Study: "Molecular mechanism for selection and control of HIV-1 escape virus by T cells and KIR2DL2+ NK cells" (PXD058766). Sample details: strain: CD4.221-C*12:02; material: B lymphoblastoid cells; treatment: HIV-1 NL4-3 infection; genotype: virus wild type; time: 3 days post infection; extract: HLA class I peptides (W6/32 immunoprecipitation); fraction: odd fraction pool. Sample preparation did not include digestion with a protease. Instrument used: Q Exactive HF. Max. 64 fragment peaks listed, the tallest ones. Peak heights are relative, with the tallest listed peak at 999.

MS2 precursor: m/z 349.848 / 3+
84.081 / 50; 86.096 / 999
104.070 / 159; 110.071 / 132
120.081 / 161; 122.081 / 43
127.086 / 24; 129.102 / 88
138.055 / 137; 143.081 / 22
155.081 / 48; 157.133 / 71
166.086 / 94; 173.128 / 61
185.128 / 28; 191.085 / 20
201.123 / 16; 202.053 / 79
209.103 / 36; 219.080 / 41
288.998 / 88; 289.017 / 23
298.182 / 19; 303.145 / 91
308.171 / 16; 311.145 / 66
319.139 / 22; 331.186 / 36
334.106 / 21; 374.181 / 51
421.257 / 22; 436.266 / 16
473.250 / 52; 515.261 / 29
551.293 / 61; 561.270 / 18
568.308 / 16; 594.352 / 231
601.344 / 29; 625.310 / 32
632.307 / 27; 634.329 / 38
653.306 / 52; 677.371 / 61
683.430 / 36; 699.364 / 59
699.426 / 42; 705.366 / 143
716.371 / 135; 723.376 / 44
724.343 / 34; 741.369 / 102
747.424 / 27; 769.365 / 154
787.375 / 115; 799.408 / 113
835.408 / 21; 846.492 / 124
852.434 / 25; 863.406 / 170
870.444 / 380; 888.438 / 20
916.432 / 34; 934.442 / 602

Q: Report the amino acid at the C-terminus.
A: F = phenylalanine.

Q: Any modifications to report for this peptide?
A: Yes. On the peptide: oxidation on M3.

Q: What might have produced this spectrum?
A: LAM(+15.99)DKVAHF - 0.99

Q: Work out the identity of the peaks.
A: 84.08 [K-NH3 immonium], 86.10 [L/I immonium], 110.07 [H immonium], 120.08 [F immonium], 157.13 [a(2)], 166.09 [y(1)], 185.13 [b(2)], 191.09 [internal AM(+15.99)-CO], 209.10 [internal AH], 219.08 [internal AM(+15.99)], 303.15 [y(2)], 308.17 [internal VAH], 334.11 [internal AM(+15.99)D], 374.18 [y(3)], 436.27 [internal KVAH], 473.25 [y(4)], 601.34 [y(5)], 716.37 [y(6)], 799.41 [y(7)-CH4SO], 863.41 [y(7)], 870.44 [y(8)-CH4SO], 916.43 [y(8)-H2O], 934.44 [y(8)]

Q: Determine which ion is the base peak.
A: Identity of m/z 86.096: L/I immonium - the immonium ion of leucine or isoleucine.

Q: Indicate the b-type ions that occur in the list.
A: b2.

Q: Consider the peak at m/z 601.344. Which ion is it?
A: mz=601.344; ion=y(5); description=the last 5 residues (KVAHF), charge 1+

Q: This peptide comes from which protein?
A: Tectonic-like complex member MKS1 (MKS1, Q9NXB0, Homo sapiens), residues 363 to 371.